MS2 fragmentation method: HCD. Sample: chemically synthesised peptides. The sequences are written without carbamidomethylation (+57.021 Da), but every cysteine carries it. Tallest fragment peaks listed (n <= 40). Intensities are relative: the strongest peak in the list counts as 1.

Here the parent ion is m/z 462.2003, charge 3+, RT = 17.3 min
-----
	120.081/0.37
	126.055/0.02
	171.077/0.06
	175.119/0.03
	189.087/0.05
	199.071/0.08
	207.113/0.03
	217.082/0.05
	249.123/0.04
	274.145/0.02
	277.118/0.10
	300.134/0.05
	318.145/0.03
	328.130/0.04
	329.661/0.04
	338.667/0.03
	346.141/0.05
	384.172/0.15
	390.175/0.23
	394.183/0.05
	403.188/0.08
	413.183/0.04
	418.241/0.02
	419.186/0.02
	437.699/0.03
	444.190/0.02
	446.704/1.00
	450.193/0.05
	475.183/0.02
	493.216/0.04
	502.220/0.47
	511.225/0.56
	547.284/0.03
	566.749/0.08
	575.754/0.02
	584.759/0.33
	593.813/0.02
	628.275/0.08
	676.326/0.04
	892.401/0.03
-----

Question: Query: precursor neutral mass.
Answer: Take the m/z, subtract 1.00728, multiply what remains by 3, and you get 1383.579 Da.

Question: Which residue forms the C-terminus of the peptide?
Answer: Arginine (R)

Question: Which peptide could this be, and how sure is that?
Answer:
- ESFESEEEKDR: very strong, 99%

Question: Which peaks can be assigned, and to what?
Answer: 446.704 y7++, 511.225 y8++, 502.220 y8-H2O++, 120.081 imm F, 584.759 y9++, 390.175 y9+++, 277.118 internal FE, 628.275 y10++, 199.071 b2-H2O+, 403.188 y6++, 394.183 y6-H2O++, 217.082 b2+, 346.141 b3-H2O+, 189.087 a2+, 676.326 y5+, 249.123 internal FE-CO, 329.661 y5-H2O++, 547.284 y4+, 338.667 y5++, 437.699 y7-H2O++, 892.401 y7+, 175.119 y1+, 418.241 y3+, 575.754 y9-H2O++, 475.183 b4-H2O+, 419.186 y10+++, 274.145 y4++